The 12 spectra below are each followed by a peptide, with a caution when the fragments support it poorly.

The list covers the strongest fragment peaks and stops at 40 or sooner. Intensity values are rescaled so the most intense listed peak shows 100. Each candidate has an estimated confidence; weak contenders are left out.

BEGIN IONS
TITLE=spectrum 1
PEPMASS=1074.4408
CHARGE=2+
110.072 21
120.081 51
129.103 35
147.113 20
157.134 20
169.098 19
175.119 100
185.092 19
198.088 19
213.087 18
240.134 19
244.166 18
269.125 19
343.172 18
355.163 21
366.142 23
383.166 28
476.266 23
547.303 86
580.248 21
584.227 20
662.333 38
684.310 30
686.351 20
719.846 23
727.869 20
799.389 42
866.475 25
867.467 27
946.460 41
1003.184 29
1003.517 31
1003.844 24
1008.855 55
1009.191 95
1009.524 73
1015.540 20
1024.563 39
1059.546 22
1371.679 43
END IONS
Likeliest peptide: GGS[+79.9663]QANT[+79.9663]PTNLFHDAGLMR isolated at M+1 - probable, 95%
Chemical formula: C83H133N27O34P2S
Fragment annotation: immonium H = 110.07, immonium F = 120.08, y1 = 175.12, b5-H3PO4 = 383.17, y4 = 476.27, y5 = 547.30, y6 = 662.33, y12(2+) = 686.35, y13-H3PO4(2+) = 727.87, y7 = 799.39, y8 = 946.46, y9 = 1059.55, y12 = 1371.68

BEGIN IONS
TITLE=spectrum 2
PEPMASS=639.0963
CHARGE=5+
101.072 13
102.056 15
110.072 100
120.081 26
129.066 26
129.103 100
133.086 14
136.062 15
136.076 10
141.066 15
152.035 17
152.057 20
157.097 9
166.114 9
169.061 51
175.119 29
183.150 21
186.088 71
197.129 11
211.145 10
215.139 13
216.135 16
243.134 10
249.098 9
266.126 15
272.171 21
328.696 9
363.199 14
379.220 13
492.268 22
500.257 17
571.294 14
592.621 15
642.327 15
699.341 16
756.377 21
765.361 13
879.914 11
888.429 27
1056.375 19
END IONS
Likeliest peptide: unidentified

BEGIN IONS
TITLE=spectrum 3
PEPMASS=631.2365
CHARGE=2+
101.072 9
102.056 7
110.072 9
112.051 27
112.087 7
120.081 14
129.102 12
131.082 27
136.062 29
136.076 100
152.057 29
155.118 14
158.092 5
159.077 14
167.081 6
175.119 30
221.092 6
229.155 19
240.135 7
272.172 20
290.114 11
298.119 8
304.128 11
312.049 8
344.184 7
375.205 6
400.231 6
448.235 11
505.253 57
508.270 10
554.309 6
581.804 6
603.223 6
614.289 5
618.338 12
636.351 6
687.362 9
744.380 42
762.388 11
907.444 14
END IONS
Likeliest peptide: S[+79.9663]AYGSIGGFS[+79.9663]R - likely, 70% / SAYGS[+79.9663]IGGFS[+79.9663]R - unlikely, 25%
The site of the modification is ambiguous.
Fragment annotation, taking the likeliest candidate: immonium R-NH3 = 112.09, immonium F = 120.08, immonium Y = 136.08, y1-NH3 = 158.09, y1 = 175.12, b3-H3PO4 = 304.13, internal-IGGF = 375.21, y4-H3PO4 = 448.24, y5-H3PO4 = 505.25, y5 = 603.22, y6-H3PO4 = 618.34, y8-H3PO4 = 762.39

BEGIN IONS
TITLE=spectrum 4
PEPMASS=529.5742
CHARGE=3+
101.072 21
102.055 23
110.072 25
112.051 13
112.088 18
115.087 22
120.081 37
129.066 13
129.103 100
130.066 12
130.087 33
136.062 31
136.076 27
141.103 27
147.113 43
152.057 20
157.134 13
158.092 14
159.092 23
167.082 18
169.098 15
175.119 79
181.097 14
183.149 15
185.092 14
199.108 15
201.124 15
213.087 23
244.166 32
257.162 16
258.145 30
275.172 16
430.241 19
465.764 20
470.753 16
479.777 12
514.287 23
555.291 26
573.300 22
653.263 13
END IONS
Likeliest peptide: unidentified

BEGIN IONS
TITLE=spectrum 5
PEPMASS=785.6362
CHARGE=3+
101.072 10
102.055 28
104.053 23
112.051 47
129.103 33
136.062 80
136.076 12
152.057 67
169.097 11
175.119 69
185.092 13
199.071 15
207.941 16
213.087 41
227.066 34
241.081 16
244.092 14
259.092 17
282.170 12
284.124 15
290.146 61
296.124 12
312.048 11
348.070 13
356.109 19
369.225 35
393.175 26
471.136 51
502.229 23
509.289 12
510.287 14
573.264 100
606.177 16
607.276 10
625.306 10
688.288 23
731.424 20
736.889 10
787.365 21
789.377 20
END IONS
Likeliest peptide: unidentified

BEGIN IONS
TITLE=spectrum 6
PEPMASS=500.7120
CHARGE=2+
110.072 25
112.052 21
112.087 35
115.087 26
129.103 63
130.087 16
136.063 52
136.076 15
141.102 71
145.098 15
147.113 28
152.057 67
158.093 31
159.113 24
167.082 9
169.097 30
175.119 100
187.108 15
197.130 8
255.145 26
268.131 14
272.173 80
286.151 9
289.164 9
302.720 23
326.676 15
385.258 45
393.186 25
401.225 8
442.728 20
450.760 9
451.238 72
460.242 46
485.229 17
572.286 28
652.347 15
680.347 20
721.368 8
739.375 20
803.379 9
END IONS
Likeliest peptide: VSS[+79.9663]M[+15.9949]DLPR - likely, 75% / VS[+79.9663]SM[+15.9949]DLPR - unlikely, 25%
The site of the modification is ambiguous.
Fragment annotation, taking the likeliest candidate: immonium R-NH3 = 112.09, y1-NH3 = 158.09, a2 = 159.11, b2-H2O = 169.10, y1 = 175.12, b2 = 187.11, y2-NH3 = 255.15, y2 = 272.17, y3 = 385.26, y7-H3PO4 = 803.38

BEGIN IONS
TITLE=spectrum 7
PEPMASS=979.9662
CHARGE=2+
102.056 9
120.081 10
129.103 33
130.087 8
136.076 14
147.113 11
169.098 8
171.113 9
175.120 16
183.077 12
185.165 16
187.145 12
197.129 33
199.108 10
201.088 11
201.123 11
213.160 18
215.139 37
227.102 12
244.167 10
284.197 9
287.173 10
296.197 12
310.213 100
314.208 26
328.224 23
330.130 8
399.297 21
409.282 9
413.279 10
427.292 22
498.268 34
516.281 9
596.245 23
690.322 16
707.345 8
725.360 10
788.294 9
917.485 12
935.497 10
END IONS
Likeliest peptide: no reliable match

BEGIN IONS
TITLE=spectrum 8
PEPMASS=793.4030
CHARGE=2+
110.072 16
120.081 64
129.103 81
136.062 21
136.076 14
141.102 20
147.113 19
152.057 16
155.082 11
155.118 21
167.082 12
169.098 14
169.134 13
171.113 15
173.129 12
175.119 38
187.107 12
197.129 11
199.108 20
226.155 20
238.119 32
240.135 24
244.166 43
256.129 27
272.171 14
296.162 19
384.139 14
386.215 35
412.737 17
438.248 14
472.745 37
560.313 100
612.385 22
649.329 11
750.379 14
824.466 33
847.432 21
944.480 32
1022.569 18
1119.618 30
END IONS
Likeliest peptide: VSS[+79.9663]IPPTPDLIPNR - likely, 80% / VS[+79.9663]SIPPTPDLIPNR - unlikely, 15%
The site of the modification is ambiguous.
Fragment annotation, taking the likeliest candidate: b2-H2O = 169.10, y1 = 175.12, b2 = 187.11, b3-H3PO4 = 256.13, internal-PPT = 296.16, y3 = 386.22, y7(2+) = 412.74, y10(2+) = 560.31, y5 = 612.39, y7 = 824.47, y9 = 1022.57, y10 = 1119.62

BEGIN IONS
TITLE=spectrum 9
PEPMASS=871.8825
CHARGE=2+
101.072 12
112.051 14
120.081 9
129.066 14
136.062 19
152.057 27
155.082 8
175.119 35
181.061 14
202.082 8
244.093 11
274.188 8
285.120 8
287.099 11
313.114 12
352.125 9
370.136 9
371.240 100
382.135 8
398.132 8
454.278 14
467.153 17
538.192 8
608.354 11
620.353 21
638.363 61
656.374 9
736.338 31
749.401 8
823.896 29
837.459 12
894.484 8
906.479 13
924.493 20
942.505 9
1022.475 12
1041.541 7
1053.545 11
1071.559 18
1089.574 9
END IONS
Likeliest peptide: no confident match

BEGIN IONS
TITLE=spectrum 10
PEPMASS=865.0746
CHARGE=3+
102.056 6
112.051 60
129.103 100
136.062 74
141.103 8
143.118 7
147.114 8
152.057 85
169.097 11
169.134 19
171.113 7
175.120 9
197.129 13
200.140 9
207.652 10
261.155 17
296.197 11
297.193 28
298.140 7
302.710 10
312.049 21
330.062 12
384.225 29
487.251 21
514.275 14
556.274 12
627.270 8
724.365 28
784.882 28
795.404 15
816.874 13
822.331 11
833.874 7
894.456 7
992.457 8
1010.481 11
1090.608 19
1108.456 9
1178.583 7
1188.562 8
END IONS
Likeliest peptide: not identified

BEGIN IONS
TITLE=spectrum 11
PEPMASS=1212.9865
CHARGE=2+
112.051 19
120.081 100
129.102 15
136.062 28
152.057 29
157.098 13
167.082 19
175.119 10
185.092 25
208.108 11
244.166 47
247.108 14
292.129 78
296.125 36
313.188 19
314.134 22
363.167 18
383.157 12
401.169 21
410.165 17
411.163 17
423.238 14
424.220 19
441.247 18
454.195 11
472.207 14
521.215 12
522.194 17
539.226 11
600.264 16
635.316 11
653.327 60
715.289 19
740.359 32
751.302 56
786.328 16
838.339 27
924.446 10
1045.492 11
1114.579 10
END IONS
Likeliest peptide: no confident match

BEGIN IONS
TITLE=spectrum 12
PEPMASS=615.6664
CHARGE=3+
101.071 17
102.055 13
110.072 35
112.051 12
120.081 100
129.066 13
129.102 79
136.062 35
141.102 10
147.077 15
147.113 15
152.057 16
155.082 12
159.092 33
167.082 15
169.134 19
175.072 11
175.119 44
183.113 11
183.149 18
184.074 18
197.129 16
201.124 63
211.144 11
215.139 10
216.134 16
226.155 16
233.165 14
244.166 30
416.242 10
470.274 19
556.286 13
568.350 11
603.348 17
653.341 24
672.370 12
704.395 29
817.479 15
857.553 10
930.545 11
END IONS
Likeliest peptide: no reliable match

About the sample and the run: Sample origin: Neurospora crassa. Note that the instrument was Q Exactive.